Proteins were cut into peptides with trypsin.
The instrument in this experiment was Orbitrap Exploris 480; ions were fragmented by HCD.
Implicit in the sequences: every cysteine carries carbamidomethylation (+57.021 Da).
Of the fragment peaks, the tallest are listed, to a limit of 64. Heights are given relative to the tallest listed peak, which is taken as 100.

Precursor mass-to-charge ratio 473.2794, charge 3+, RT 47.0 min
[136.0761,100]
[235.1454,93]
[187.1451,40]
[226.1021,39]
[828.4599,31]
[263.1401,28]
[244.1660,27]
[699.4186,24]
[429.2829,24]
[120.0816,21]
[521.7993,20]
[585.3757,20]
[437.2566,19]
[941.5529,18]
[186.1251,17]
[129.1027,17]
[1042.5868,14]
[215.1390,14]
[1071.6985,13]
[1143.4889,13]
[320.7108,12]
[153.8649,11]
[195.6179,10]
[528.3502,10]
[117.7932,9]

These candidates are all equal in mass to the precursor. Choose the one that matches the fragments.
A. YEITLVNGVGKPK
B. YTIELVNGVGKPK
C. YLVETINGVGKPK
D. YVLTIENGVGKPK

Answer: D
Count the b and y ions that match: 5 for A, 5 for B, 7 for C and 10 for D.

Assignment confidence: 90%
Peaks accounted for:
- 244.1660: y2
- 429.2829: y4
- 528.3502: y5
- 585.3757: y6
- 699.4186: y7
- 828.4599: y8
- 941.5529: y9
- 1042.5868: y10
- 521.7993: y10++
- 263.1401: b2
- 129.1027: y1-H2O
- 235.1454: a2
- 186.1251: internal GK
- 187.1451: internal LT-CO
- 215.1390: internal LT
- 136.0761: immonium Y